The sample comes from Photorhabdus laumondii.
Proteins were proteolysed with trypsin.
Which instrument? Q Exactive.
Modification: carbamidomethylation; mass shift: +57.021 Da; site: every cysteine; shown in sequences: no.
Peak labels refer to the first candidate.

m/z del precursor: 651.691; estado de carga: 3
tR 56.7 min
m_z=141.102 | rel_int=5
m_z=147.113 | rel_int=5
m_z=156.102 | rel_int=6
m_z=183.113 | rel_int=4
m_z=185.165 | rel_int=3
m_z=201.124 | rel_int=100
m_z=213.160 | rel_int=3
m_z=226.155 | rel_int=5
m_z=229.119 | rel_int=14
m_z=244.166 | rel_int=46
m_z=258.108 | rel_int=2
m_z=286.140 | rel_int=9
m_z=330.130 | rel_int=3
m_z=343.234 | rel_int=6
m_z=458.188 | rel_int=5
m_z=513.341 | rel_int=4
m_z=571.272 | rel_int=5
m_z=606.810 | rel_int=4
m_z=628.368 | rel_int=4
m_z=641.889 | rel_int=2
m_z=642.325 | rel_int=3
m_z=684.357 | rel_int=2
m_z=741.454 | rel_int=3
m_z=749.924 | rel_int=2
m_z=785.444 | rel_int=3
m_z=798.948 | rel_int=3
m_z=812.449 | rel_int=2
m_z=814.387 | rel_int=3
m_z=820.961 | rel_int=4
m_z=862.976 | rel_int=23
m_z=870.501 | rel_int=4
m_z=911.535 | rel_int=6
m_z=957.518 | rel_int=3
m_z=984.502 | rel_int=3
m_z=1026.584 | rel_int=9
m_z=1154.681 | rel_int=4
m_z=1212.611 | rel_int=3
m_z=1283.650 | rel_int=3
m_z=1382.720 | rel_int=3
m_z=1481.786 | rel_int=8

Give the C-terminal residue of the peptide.
K, lysine.

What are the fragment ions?
y1 147.113
a2 201.124
y2-H2O 226.155
b2 229.119
y2 244.166
GAE internal 258.108
b3 286.140
AEE internal 330.130
y3 343.234
y5 513.341
b12++ 606.810
y6 628.368
y7 741.454
y15++ 798.948
y17++ 862.976
y10 1026.584
y11 1154.681
b12 1212.611

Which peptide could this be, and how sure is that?
- DIGAEEALKN(deam)GLIDAVVPK [firm]

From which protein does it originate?
Fatty acid oxidation complex subunit alpha (fadB, Q7MZ92), residues 172 to 190.

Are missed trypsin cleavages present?
The missed-cleavage count is 1, with no cut after K9.

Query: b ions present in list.
b2, b3 and b12.

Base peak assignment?
What appears at m/z 201.124 is a2, namely the first 2 residues (DI), charge 1+, minus CO.